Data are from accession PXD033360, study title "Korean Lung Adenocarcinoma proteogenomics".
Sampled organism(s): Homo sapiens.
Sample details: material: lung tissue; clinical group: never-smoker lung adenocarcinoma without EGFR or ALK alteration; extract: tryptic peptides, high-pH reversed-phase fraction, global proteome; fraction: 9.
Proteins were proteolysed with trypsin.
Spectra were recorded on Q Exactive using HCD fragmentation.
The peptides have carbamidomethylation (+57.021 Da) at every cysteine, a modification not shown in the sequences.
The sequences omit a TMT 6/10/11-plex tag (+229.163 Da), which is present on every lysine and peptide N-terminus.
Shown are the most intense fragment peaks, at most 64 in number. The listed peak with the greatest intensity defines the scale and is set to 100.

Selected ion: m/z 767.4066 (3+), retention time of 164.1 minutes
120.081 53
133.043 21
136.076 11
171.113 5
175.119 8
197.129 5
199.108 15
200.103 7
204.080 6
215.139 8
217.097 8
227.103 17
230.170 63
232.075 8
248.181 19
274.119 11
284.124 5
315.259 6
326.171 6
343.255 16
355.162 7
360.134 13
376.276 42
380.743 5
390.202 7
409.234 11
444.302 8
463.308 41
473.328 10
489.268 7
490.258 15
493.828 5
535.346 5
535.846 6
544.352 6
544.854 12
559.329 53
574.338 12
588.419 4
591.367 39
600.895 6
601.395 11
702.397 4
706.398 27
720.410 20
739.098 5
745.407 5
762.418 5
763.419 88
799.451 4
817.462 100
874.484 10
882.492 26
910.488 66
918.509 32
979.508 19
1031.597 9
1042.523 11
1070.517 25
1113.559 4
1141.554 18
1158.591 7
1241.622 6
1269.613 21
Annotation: {"376.28": "y(1)", "463.31": "y(2)", "591.37": "y(3)", "720.41": "y(4)", "817.46": "y(5)", "409.23": "y(5)^2", "918.51": "y(6)", "1031.60": "y(7)", "343.26": "b(1)", "444.30": "b(2)", "559.33": "b(3)", "706.40": "b(4)", "763.42": "b(5)", "910.49": "b(6)", "1070.52": "b(7)", "1141.55": "b(8)", "1269.61": "b(9)", "574.34": "y(3)-NH3", "702.40": "y(4)-H2O", "799.45": "y(5)-H2O", "745.41": "b(5)-H2O", "315.26": "a(1)", "882.49": "a(6)", "1042.52": "a(7)", "1113.56": "a(8)", "1241.62": "a(9)", "171.11": "internal-TP-CO", "197.13": "internal-IT-H2O", "199.11": "internal-TP", "200.10": "internal-AQ", "204.08": "internal-CA-CO", "215.14": "internal-IT", "227.10": "internal-PE", "232.08": "internal-CA", "355.16": "internal-PEQ", "360.13": "internal-CAQ", "120.08": "imm F", "133.04": "imm C(cam)", "230.17": "whole tag"}
First choice: LTDFGFCAQITPEQSK - 99%
Modified residues: only the fixed ones | Molecular formula: C97[13C]8H164N22[15N]2O31S | Theoretical neutral mass: 2299.1924 Da | Mass error: +2.4 ppm | Backbone bonds with an ion: 15 of 15 | Order taken from the database: none